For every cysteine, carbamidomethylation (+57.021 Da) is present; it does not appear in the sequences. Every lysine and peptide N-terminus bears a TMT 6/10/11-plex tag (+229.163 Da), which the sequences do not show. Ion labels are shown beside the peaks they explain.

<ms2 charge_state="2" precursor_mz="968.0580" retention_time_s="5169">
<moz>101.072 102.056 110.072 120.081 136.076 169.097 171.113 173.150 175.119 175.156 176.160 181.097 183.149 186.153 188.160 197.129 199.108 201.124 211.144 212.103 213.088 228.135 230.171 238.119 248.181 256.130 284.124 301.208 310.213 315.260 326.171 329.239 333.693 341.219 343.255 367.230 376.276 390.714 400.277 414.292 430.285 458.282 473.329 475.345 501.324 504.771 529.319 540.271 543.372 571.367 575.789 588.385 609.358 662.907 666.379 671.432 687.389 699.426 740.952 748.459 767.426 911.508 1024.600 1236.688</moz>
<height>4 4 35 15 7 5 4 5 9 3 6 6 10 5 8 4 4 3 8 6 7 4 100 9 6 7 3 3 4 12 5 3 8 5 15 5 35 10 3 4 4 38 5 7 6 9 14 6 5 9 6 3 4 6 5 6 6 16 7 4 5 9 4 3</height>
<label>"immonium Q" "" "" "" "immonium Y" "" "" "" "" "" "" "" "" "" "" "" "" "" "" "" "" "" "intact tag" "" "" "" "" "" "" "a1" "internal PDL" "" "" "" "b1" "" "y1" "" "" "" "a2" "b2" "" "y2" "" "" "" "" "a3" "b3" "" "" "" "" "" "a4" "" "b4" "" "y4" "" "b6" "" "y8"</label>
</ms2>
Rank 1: LDLQPDLYCLVK
Match confidence: 99%
Modifications: only the fixed ones; Chemical formula: C83[13C]8H149N17[15N]2O24S; Monoisotopic mass: 1934.0953 Da; Bond coverage: 8 of 11; Observed mass: 1934.101 Da

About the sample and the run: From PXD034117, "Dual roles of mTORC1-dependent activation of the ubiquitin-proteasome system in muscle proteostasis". The biological source of the sample is Mus musculus. Conditions of this sample: material: skeletal muscle. Cleavage enzyme: trypsin. Instrument: Q Exactive HF.